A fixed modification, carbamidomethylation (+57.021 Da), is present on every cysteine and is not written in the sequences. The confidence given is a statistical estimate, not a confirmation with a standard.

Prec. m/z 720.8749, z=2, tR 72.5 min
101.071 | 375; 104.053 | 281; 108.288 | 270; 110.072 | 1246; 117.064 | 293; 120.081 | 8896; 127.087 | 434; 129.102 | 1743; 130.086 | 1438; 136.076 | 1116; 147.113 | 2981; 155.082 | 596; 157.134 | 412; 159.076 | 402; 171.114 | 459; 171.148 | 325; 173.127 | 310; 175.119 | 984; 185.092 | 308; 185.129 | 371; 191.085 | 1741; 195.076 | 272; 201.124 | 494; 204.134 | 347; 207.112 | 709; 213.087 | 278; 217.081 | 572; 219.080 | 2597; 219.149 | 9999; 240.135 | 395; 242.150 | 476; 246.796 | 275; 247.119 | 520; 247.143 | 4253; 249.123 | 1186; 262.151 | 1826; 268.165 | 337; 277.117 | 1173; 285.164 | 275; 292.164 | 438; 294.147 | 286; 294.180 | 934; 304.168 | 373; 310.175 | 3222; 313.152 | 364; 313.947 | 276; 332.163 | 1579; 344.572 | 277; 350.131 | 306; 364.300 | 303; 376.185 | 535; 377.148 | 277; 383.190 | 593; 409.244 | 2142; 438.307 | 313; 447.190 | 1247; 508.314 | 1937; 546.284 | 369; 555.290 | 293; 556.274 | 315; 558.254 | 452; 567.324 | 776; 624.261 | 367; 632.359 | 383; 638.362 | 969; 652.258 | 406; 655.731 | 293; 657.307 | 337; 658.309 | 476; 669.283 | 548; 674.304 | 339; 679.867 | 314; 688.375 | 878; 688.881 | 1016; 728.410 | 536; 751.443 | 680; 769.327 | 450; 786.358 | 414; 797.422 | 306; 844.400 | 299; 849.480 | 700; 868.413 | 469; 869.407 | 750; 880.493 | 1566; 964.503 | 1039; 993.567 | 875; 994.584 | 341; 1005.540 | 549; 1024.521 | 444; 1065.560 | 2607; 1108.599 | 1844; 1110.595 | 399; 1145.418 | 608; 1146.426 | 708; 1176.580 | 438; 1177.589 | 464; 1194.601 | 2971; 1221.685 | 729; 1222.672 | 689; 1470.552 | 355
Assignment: VFETDNNIVVYK [confident, 99%]
Mods: none; Theoretical neutral mass: 1439.7296 Da; Backbone bonds with an ion: 8 of 11; Source protein: 6-pyruvoyl tetrahydrobiopterin synthase (Pts, Q9R1Z7); Species: Mus musculus; Measured neutral mass: 1439.735 Da; Residues the ladder does not order: V1-F2, N6-I8
Marked peaks: 147.113 = y1 | 310.175 = y2 | 409.244 = y3 | 508.314 = y4 | 849.480 = y7 | 964.503 = y8 | 1065.560 = y9 | 1194.601 = y10 | 247.143 = b2 | 376.185 = b3 | 129.102 = y1-H2O | 130.086 = y1-NH3 | 292.164 = y2-H2O | 1176.580 = y10-H2O | 219.149 = a2 | 217.081 = TD internal | 249.123 = FE-CO internal | 277.117 = FE internal | 120.081 = Imm-F | 136.076 = Imm-Y | 1177.589 = y10-H2O 13C

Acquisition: Source organism: Mus musculus. Recorded for this sample: material: retina; genotype: wild type; health: healthy; time: postnatal day 38; setting: dark rearing to postnatal day 28, then cyclic light rearing for 9 days; sex: female. The enzyme used for digestion was trypsin. Spectra from Q Exactive, fragmentation method HCD.